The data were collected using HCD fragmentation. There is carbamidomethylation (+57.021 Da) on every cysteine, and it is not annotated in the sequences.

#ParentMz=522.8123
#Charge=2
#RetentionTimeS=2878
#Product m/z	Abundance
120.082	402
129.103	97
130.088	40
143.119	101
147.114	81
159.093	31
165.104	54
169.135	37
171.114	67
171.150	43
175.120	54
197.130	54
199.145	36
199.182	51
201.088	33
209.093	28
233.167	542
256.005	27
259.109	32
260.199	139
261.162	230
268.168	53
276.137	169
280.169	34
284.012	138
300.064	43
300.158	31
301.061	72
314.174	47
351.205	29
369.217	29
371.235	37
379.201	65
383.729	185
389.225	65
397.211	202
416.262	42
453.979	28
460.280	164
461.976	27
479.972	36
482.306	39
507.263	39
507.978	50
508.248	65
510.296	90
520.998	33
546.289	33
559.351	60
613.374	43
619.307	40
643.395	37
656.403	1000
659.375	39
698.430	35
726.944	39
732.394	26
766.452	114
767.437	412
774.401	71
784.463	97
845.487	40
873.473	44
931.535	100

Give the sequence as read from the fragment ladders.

For precursor m/z 522.8123 and charge 2+: neutral mass 1043.610 Da.

y ions: C-terminus first, starting mass water plus a proton (19.018):
y1 147.114: +128.096 = K
y2 260.199: +113.085 = L/I
y4 460.280: +200.081 = a mass that would fit A + E
y5 559.351: +99.071 = V
y6 656.403: +97.052 = P
y7 784.463: +128.060 = Q
y8 931.535: +147.072 = F
Step from the last y ion to MH+: 113.08 = L/I

b ions: N-terminus first, starting mass one proton (1.007):
b2 261.162: +260.155 = a mass that would fit F + L/I
b3 389.225: +128.063 = Q

Putting the steps together: LFQPV{200.081}LK. This is not a full sequence. L is written for L/I.

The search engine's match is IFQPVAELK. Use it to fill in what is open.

200.081: AE, 200.080 by calculation
Whole peptide: calculated 1043.602 Da, measured 1043.610.

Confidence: firm, 99%
Interpreted peaks: y1+ 147.114; y2+ 260.199; y4+ 460.280; y5+ 559.351; y6+ 656.403; y7+ 784.463; y8+ 931.535; b2+ 261.162; b3+ 389.225; y1-H2O+ 129.103; y1-NH3+ 130.088; y3-H2O+ 371.235; y7-H2O+ 766.452; y7-NH3+ 767.437; y7-H2O++ 383.729; a2+ 233.167; internal VA-CO 143.119; internal PV-CO 169.135; internal VA 171.114; internal PV 197.130; internal AE 201.088; internal PVA 268.168; internal FQ 276.137; internal VAE 300.158; internal AEL 314.174; internal PVAE 397.211; internal PVAEL 510.296; F immonium 120.082